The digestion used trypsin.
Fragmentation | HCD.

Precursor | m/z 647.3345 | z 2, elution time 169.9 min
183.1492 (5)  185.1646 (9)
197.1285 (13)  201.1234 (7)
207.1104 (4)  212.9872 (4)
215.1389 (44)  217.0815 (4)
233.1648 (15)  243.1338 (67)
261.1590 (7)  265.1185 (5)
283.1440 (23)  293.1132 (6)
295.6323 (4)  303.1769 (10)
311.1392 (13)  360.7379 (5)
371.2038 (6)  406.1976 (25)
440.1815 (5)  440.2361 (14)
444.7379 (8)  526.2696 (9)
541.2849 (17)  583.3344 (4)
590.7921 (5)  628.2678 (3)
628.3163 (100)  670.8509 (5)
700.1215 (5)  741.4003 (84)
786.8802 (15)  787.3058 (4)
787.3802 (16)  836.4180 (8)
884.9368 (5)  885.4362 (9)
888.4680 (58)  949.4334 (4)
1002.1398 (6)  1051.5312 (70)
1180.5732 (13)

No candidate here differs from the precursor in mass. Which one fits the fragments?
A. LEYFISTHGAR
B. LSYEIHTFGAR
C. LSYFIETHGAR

A, LEYFISTHGAR.

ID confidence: firm
Ions assigned:
y6	628.3163
y7	741.4003
y9	1051.5312
b2	243.1338
y8	888.4680
a2	215.1389
b3	406.1976
internal-YF-CO	283.1440
y5	541.2849
internal-FI-CO	233.1648
y4	440.2361
y10	1180.5732
internal-YF	311.1392
y3	303.1769
y9++	526.2696
b7-H2O	836.4180
y8++	444.7379
internal-FI	261.1590
internal-IS	201.1234
y7++	371.2038
internal-EY	293.1132
internal-EY-CO	265.1185
internal-EYF	440.1815
y10++	590.7921